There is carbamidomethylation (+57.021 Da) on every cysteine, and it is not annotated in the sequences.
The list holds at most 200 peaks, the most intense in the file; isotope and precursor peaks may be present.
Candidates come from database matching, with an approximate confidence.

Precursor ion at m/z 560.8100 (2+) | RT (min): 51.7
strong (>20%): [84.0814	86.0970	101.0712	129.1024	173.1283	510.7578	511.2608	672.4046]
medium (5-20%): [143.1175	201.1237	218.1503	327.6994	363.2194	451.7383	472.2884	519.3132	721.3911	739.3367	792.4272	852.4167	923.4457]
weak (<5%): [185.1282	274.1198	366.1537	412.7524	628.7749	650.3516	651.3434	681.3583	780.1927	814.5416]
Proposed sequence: LSQAAMSTLAK
P(correct): 0.90
Calculated mass: 1119.5958 Da
Mass error: +8.6 ppm
Explained intensity: 63%
Bond coverage: 6 of 10
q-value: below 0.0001
Protein: DeHydrogenases, Short chain (CELE_R119.3, O61709)
Protein positions: 117-127
Precursor neutral mass: 1119.605 Da
Order not shown by the fragments: L1-S2, S7-L9, A10-K11
Assigned peaks:
* 86.10 = imm. L/I
* 129.10 = y1-H2O
* 101.07 = imm. Q
* 84.08 = imm. K-NH3
* 173.13 = a2
* 792.43 = y8
* 451.74 = y9-H2O^2
* 201.12 = b2
* 721.39 = y7
* 218.15 = y2
* 519.31 = y5
* 185.13 = int LA
* 650.35 = y6
* 274.12 = int AAM

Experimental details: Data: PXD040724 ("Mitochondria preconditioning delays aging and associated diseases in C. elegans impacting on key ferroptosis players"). Species: Caenorhabditis elegans. The study asks whether mild iron depletion, through frataxin silencing or the iron chelator bipyridine, protects C. elegans against hypoxia-, age- and proteotoxicity-induced neuromuscular decline, possibly by counteracting ferroptosis. Proteomics of worm lysates was used to examine the mechanism. Sample details: material: whole worms; extract: tryptic digest of worm lysate. Digestion was done with trypsin. The instrument used was Q Exactive.